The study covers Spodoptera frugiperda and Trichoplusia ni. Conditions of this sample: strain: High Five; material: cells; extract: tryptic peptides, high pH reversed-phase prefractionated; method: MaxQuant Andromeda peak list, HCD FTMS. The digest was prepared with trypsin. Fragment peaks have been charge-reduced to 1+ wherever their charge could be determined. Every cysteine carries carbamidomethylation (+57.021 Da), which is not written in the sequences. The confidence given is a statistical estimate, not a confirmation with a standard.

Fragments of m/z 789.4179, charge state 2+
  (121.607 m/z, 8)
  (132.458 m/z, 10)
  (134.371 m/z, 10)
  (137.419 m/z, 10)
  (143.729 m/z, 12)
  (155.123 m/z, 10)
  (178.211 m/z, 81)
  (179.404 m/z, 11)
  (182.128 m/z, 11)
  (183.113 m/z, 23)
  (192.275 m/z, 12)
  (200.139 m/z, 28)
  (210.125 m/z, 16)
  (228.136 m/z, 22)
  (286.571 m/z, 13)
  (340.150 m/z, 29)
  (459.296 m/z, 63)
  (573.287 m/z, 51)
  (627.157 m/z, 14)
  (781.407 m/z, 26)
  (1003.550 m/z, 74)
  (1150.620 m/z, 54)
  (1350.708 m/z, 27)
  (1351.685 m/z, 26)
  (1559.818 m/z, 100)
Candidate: QVEAFGSQSGKPSKK - fairly high
Modified residues: none
Chemical formula: C68H112N20O23
Precursor error: +0.2 ppm
Explained intensity: 42%
Bond coverage: 4 of 14
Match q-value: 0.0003
Protein match: Peptidyl-prolyl cis-trans isomerase (LOC113500627, A0A7E5WAQ5)
Measured neutral mass: 1576.821 Da
Peak annotations:
a2: 200.139
b2-H2O: 210.125
b2: 228.136
b3-NH3: 340.150
y4: 459.296
y10: 1003.550
y11: 1150.620
y13: 1350.708